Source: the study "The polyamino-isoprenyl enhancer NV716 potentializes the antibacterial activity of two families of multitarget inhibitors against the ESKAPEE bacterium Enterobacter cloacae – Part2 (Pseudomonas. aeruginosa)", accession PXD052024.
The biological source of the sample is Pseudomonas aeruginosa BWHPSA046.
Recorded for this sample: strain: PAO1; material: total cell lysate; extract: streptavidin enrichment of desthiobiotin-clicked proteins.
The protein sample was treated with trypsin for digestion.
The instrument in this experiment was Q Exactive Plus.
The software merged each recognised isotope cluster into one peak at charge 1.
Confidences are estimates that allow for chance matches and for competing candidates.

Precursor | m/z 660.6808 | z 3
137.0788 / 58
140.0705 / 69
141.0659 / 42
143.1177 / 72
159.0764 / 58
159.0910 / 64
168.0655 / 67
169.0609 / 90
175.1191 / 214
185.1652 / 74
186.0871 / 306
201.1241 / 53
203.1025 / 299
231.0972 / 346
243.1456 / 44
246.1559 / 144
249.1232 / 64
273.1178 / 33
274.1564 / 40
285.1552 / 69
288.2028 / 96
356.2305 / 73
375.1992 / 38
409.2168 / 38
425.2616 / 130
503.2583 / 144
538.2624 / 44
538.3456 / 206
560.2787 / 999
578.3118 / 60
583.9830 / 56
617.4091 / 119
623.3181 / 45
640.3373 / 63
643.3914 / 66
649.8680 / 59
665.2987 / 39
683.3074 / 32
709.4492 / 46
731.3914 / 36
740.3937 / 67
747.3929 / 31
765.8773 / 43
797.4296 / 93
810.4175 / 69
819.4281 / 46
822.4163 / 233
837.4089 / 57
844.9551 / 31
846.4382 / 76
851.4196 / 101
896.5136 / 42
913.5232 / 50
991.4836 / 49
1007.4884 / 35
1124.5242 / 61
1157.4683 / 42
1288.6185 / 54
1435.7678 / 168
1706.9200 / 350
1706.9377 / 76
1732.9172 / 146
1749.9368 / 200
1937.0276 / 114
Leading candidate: TELGTHEGLEGFK(carb)LHLR
Chance of being right: 90%
Modifications: carbamylation on K13; Formula: C87H138N26O27; Calculated monoisotopic mass: 1979.0225 Da; Intensity explained: 29%; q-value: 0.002; Stretches of unproven order: T1-E2, L3-G11
Fragment annotation:
175.1191  y1
203.1025  a2
231.0972  b2
288.2028  y2
409.2168  internal LGTH
425.2616  y3
538.3456  y4
583.9830  y15^3+
709.4492  y5
810.4175  y14-NH3^2+
896.5136  y7-NH3
1124.5242  b11
1732.9172  y15-NH3
1749.9368  y15